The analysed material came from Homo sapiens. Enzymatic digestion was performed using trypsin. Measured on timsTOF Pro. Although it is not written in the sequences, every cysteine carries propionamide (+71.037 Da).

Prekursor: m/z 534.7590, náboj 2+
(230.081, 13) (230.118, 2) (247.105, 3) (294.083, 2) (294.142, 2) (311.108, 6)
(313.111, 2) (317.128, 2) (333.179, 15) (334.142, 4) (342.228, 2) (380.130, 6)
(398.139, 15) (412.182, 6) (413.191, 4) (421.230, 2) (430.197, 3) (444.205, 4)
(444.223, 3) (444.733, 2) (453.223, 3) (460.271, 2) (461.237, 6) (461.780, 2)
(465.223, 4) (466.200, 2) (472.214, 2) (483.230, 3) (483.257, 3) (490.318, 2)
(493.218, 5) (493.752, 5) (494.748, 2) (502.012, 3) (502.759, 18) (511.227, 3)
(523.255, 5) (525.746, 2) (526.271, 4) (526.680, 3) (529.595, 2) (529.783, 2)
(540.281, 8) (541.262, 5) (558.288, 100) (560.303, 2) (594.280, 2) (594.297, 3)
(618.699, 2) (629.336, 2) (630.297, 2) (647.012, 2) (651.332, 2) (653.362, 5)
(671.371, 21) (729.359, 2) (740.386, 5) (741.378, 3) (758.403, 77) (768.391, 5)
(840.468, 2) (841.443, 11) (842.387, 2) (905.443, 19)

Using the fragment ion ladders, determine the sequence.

The precursor has m/z 534.7590 and charge 2+, which gives a neutral mass of 1067.503 Da.

Beginning at water plus a proton (19.018), read the y ions from the C-terminus:
y 333.179: +314.161 = a gap that fits K + W (order open)
y 461.237: +128.058 = Q
y 558.288: +97.051 = P
y 671.371: +113.083 = L/I
y 758.403: +87.032 = S
y 905.443: +147.040 = M(+15.99)
From: last y ion; to: whole peptide (MH+); difference: 163.07 = Y

b ladder (N-terminus first), start = proton (1.007):
b2 311.108: +310.101 = a gap that fits M(+15.99) + Y (order open)
b3 398.139: +87.031 = S
b4 511.227: +113.088 = L/I

Putting the steps together: YM[+15.9949]SLPQ[314.161]. This is not a full sequence. L is written for L/I.

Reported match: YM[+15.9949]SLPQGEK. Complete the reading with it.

GEK weighs 314.159, for the gap of 314.161.
Calculated mass 1067.496 Da; observed 1067.503 Da.

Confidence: 99%
Peak annotations: 311.108 b2 | 333.179 y3 | 334.142 b3-64 | 380.130 b3-18 | 398.139 b3 | 412.182 internal-PQGE | 444.205 y4-17 | 444.223 y8-18(2+) | 453.223 y8(2+) | 461.237 y4 | 483.230 a4 | 493.218 b4-18 | 502.759 precursor-64(2+) | 511.227 b4 | 525.746 precursor-18(2+) | 540.281 y5-18 | 541.262 y5-17 | 558.288 y5 | 653.362 y6-18 | 671.371 y6 | 729.359 b7-64 | 740.386 y7-18 | 741.378 y7-17 | 758.403 y7 | 841.443 y8-64 | 905.443 y8